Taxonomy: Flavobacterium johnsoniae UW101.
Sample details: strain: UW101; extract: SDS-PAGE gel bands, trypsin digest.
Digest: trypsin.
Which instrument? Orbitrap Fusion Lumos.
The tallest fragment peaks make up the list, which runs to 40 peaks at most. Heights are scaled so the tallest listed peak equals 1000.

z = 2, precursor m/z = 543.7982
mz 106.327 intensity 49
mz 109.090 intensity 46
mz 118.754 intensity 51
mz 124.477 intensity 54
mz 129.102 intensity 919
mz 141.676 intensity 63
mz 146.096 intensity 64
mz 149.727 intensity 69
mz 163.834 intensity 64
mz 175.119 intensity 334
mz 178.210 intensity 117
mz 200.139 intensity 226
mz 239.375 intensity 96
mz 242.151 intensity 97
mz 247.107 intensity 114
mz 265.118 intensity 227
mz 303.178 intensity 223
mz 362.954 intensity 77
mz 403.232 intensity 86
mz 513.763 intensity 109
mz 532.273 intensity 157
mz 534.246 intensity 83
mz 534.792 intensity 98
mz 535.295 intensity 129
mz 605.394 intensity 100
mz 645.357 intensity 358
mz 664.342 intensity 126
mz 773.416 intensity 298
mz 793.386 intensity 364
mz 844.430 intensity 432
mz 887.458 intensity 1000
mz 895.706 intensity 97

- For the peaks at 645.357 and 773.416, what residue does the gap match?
  That is a gap of 128.059, so it matches glutamine (Q) (residue mass 128.059).

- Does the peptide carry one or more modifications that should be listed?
  No reportable modification.

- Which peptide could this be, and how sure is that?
  AKNQLELDR
Certainty: 0.99

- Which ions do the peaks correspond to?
  175.12 y_1, 200.14 b_2, 242.15 int(QL), 403.23 y_3, 532.27 y_4, 534.79 p-18^2+, 535.30 p-18^2+ M+1, 645.36 y_5, 773.42 y_6, 887.46 y_7